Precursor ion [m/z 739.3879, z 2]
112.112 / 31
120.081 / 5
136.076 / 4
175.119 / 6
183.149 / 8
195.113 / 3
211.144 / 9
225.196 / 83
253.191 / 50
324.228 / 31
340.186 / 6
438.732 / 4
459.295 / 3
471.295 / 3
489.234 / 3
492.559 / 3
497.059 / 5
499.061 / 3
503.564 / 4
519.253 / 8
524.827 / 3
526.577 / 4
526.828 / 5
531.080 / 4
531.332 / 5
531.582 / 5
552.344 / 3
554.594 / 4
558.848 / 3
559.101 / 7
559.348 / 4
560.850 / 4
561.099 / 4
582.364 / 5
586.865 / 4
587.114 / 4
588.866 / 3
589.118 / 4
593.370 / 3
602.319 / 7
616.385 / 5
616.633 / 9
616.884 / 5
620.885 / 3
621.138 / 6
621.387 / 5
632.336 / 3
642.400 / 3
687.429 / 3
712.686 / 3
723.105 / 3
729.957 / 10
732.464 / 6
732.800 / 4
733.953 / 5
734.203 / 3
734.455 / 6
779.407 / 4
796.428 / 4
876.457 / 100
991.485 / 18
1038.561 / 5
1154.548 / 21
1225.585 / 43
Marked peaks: a1 112.112 | immonium F 120.081 | immonium Y 136.076 | y1 175.119 | a2 225.196 | b2 253.191 | b3 324.228 | y7^2 438.732 | y4 519.253 | b5 602.319 | y5 632.336 | y6 779.407 | y7 876.457 | y8 991.485 | y9 1154.548 | y10 1225.585
Suggested sequence: [Delta:H(2)C(2)]-LLAYDPFISQER
ID confidence: more likely than not, 80%
Competing matches: anything else [less likely, 20%]
Observed mass: 1476.761 Da

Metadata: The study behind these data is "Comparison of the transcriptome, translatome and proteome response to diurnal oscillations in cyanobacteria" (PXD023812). Sample from Synechocystis sp. PCC 6803 substr. GT-I. Conditions of this sample: strain: PCC 6803 substrain GT-I; material: cells; medium: BG-11; setting: turbidostat photobioreactor, artificial day-night light regime, 7% CO2. The digest was prepared with trypsin. Acquired on Q Exactive HF with HCD.